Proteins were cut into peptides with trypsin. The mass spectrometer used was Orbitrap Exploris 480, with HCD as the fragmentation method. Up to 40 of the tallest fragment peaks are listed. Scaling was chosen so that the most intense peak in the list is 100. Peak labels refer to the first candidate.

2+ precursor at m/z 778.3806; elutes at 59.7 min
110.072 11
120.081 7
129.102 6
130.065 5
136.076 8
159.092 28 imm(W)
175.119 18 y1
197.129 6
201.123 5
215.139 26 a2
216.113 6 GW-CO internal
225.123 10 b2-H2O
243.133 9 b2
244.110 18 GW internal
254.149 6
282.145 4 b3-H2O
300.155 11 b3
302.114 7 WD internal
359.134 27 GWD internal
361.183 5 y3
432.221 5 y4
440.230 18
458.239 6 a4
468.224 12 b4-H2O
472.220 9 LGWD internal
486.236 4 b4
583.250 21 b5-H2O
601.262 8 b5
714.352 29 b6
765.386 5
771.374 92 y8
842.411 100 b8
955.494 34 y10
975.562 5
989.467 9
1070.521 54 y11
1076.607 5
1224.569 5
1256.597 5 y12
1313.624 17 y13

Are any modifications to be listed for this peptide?
No, none to report.

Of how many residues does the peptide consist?
15 residues in total.

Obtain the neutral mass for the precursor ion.
Computed: 1554.747 Da. Method: (m/z − 1.00728) × 2.

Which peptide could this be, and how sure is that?
ELGWDIAGPNAAGER, probability 0.99

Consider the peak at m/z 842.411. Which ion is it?
The annotation at m/z 842.411 is b8, which stands for the first 8 residues (ELGWDIAG), charge 1+.

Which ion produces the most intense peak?
For m/z 842.411, the assignment is b8: the first 8 residues (ELGWDIAG), charge 1+.